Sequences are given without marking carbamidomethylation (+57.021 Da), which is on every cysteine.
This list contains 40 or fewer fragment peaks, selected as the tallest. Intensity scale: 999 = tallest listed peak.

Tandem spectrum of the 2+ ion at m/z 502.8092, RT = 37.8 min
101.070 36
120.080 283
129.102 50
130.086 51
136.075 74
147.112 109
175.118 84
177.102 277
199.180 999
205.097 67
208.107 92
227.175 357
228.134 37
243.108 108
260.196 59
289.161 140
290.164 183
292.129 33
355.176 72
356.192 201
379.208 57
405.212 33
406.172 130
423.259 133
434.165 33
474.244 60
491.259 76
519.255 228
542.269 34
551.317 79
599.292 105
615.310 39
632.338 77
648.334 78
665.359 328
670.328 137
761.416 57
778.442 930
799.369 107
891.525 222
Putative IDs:
1. LLLNQYIK (prob. 99%)
Calculated monoisotopic mass: 1003.6066 Da
Error: -2.8 ppm
Share of listed intensity explained: 69%
Bonds covered: 7 of 7
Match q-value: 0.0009
From protein: Molecular chaperone HSP90 family-like protein (Fjoh_2572, A5FGS4)
Protein positions: 28-35
Organism: Flavobacterium johnsoniae
Precursor neutral mass: 1003.604 Da
Order taken from the database: none
Peak labels: {"y1+ +K": 147.11, "y2+ +I": 260.20, "y3+ +Y": 423.26, "y4+ +Q": 551.32, "y5+ +N": 665.36, "y6+ +L": 778.44, "y7+ +L": 891.53, "b2+ +LL": 227.18, "y1-H2O+": 129.10, "y1-NH3+": 130.09, "y5-NH3+": 648.33, "y6-NH3+": 761.42, "a2+": 199.18, "internal LN": 228.13, "internal NQ": 243.11, "internal QY": 292.13, "internal LNQ": 356.19, "internal QYI": 405.21, "internal NQY": 406.17, "internal LNQY": 519.26, "Q immonium": 101.07, "Y immonium": 136.08}

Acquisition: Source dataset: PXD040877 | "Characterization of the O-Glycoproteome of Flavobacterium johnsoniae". Source species: Flavobacterium johnsoniae UW101. Sample conditions: strain: UW101; extract: SDS-PAGE gel bands, trypsin digest. Digestion: trypsin. MS instrument: Orbitrap Fusion Lumos.